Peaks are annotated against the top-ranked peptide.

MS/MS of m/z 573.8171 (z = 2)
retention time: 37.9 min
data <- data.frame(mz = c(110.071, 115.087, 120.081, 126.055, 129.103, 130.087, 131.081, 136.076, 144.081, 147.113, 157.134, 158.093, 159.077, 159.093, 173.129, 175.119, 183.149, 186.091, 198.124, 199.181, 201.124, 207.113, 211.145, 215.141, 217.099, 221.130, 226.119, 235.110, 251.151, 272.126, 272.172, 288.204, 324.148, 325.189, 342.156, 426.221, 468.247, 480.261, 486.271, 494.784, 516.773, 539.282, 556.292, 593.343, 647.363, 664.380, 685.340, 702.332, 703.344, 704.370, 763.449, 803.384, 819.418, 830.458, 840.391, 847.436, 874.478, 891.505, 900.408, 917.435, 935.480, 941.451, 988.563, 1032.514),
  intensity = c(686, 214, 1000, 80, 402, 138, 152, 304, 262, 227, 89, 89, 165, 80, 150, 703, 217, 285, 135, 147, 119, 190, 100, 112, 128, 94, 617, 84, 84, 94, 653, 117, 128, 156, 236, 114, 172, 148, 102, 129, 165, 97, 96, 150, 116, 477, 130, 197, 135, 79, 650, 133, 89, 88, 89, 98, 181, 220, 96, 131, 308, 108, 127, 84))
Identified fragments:
y1 175.12
y4 480.26
y5 593.34
y6 664.38
y7 763.45
y8 891.51
y9 988.56
y9 2+ 494.78
b2 159.08
y1-NH3 158.09
y8-NH3 874.48
y9-NH3 2+ 486.27
a2 131.08
internal PQV 325.19
immonium F 120.08
ID: SAPQVAIFSAR (99%)
Modified residues: none
Backbone bonds with an ion: 7 of 10
Probable co-eluting peptide: GFHITFVNTEFNHR (3+), giving b3 342.16, y3 426.22, b5 556.29, y5 702.33, y6 803.38

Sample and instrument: Protein cleavage by trypsin. For these spectra the fragmentation method was HCD.